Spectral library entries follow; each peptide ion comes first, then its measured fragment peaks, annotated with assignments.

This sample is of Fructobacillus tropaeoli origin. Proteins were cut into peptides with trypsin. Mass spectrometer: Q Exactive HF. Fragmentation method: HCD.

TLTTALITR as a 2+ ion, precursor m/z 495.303
56.050	2	?
58.066	1	?
69.070	1	?
70.066	8	?
72.081	4	?
74.061	10	a1
84.045	5	?
84.081	4	?
86.097	43	imm(L/I)
88.040	1	?
101.071	8	?
102.055	3	?
110.071	3	?
112.087	1	imm(R-NH3)
120.081	10	?
129.102	4	?
130.086	2	?
132.102	2	?
136.076	2	?
142.123	3	?
143.117	4	?
147.112	2	?
157.097	1	?
158.092	2	y1-NH3
169.133	2	?
171.113	1	?
175.120	7	y1
185.092	4	internal-TT-H2O
187.144	100	a2
197.128	3	b2-H2O
199.180	2	?
201.123	1	?
203.102	2	internal-TT
215.139	25	b2
227.103	1	?
255.145	1	?
256.130	2	internal-TTA-H2O
259.140	2	y2-NH3
274.139	2	internal-TTA
276.166	4	y2
298.175	2	b3-H2O
303.715	2	?
303.757	2	?
316.187	2	b3
372.224	1	y3-NH3
387.223	2	internal-LTTA
389.251	6	y3
399.223	1	b4-H2O
502.335	10	y4
573.373	11	y5
661.325	4	?
674.417	11	y6
731.445	1	?
739.445	1	?
775.467	19	y7
785.456	1	?
Est. probability: 0.99

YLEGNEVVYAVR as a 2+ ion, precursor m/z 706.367
50.622	1	?
70.066	3	?
72.082	5	imm(V)
80.177	1	?
84.045	2	imm(E-H2O)
84.081	3	?
85.476	1	?
86.097	41	imm(L/I)
87.056	3	imm(N)
94.526	1	?
96.507	1	?
99.908	1	?
102.056	5	imm(E)
104.054	2	?
116.132	2	?
129.102	3	?
136.064	3	?
136.076	100	imm(Y)
158.094	2	y1-NH3
169.062	2	?
172.074	2	internal-GN
175.119	15	y1
183.554	2	?
212.735	15	?
212.761	7	?
215.140	5	internal-LE-CO
216.097	3	internal-NE-CO
243.134	6	internal-LE
244.093	3	internal-NE
249.160	99	a2
257.160	2	y2-NH3
274.188	5	y2
277.155	32	b2
283.104	5	internal-EGN-H2O
300.156	2	internal-LEG
301.114	5	internal-EGN
303.723	5	?
322.188	2	?
328.194	1	y3-NH3
343.161	2	internal-NEV
345.224	9	y3
346.223	1	?
395.121	2	?
406.199	3	b3
412.147	4	?
414.202	2	?
430.163	2	?
432.089	2	?
466.191	2	?
482.227	2	?
508.288	18	y4
511.212	2	?
512.203	2	?
524.094	2	?
532.242	3	?
607.357	20	y5
640.748	2	?
764.382	2	?
1233.649	2	?
Est. probability: 0.99

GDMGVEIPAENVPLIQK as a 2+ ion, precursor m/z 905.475
52.062	7	?
55.180	8	?
57.641	7	?
61.457	7	?
70.066	12	imm(P)
72.081	30	imm(V)
86.097	46	imm(L/I)
99.019	8	?
104.018	7	?
104.053	40	imm(M)
129.102	10	y1-H2O
147.112	13	y1
157.096	17	internal-GV
157.133	13	?
185.128	18	?
189.069	19	internal-MG
200.140	17	?
211.144	9	internal-IP
227.104	10	?
228.133	8	?
229.119	11	internal-VE
257.161	16	y2-H2O
258.145	13	y2-NH3
275.171	17	y2
285.120	8	?
286.138	23	internal-GVE
288.137	24	internal-MGV
298.142	11	internal-PAE
303.741	38	?
304.097	16	b3
333.413	8	?
343.108	10	b4-H2O
361.118	43	b4
384.188	11	?
388.255	13	y3
399.226	9	internal-GVEI
412.183	21	internal-PAEN
417.178	26	internal-MGVE
429.178	10	?
432.190	37	a5
442.175	10	b5-H2O
452.290	12	internal-PLIQ
460.185	36	b5
472.149	15	?
483.255	13	?
506.241	11	?
511.252	35	internal-PAENV
525.269	7	?
528.254	9	?
585.234	9	?
589.233	47	b6
598.393	100	y5
608.303	8	internal-PAENVP
657.289	13	?
713.684	10	?
999.970	8	?
Est. probability: 0.99

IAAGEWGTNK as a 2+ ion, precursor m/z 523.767
56.050	3	?
60.045	2	?
69.070	4	?
70.066	2	?
72.081	8	?
74.061	3	imm(T)
84.045	3	imm(E-H2O)
84.081	4	imm(K-NH3)
86.097	100	imm(L/I)
87.056	1	imm(N)
89.071	1	?
101.071	3	internal-AG-CO
102.055	2	imm(E)
110.072	2	?
115.087	4	internal-AA-CO
120.081	1	?
129.066	3	internal-AG
129.102	7	y1-H2O
130.086	2	y1-NH3
136.076	2	?
143.082	2	internal-AA
143.118	2	?
145.062	1	?
145.097	8	?
147.113	4	y1
157.133	29	a2
159.092	2	imm(W)
173.092	5	?
173.130	1	?
175.118	2	?
183.113	1	?
185.128	25	b2
187.071	2	internal-GE
197.128	6	?
200.104	2	internal-AAG
201.124	2	?
215.139	9	?
216.097	1	internal-TN
225.123	2	?
226.119	1	?
229.118	1	?
244.131	2	y2-NH3
256.166	2	b3
258.110	1	internal-AGE
261.156	4	y2
303.724	4	?
315.166	1	?
329.146	2	internal-AAGE
351.168	3	?
360.227	2	?
362.205	2	y3
386.219	1	?
401.217	1	y4-H2O
419.223	7	y4
422.207	1	?
461.273	3	?
475.249	1	?
560.346	1	?
588.281	1	y5-NH3
605.304	5	y5
631.382	1	?
646.352	1	?
675.372	2	?
791.367	2	y7
862.415	2	y8
Est. probability: 0.99

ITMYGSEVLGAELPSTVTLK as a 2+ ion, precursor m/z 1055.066
56.050	16	?
62.750	7	?
70.066	18	imm(P)
72.081	19	imm(V)
74.060	7	imm(T)
74.239	6	?
84.045	8	imm(E-H2O)
84.081	10	imm(K-NH3)
86.097	85	imm(L/I)
101.071	13	?
104.046	7	?
104.053	83	imm(M)
120.080	13	?
126.055	8	?
129.102	16	y1-H2O
130.086	17	y1-NH3
136.076	31	imm(Y)
138.055	7	?
142.122	7	?
147.113	37	y1
169.133	7	?
185.163	6	?
187.143	27	a2
197.128	50	b2-H2O
204.083	6	?
210.191	7	?
215.139	46	b2
217.081	6	internal-SE
229.117	8	internal-EV
233.095	18	internal-TM
236.891	8	?
258.109	9	internal-GAE
260.195	16	y2
267.117	27	internal-MY-CO
268.129	12	internal-PST-H2O
274.102	8	internal-GSE
283.147	17	?
286.138	11	internal-PST
290.113	7	?
295.109	9	internal-MY
296.197	7	?
303.708	14	?
303.752	25	?
316.150	8	internal-SEV
328.168	100	b3-H2O
333.181	8	?
346.179	16	b3
352.130	15	internal-MYG
355.159	7	?
361.244	70	y3
367.197	9	?
371.193	13	internal-LGAE
373.175	11	?
378.148	9	internal-TMY-H2O
385.206	6	internal-PSTV
395.192	7	?
396.156	9	internal-TMY
419.155	14	?
435.167	8	?
437.160	20	?
453.179	10	internal-TMYG
460.312	20	y4
464.220	9	?
468.244	22	?
481.246	14	a4
486.251	21	?
492.212	6	?
508.241	7	?
509.239	9	b4
518.231	8	?
522.203	8	?
536.237	17	?
561.357	11	y5
651.241	11	?
713.616	11	?
732.879	6	?
745.446	57	y7
858.536	8	y8
1238.431	7	?
Est. probability: 0.99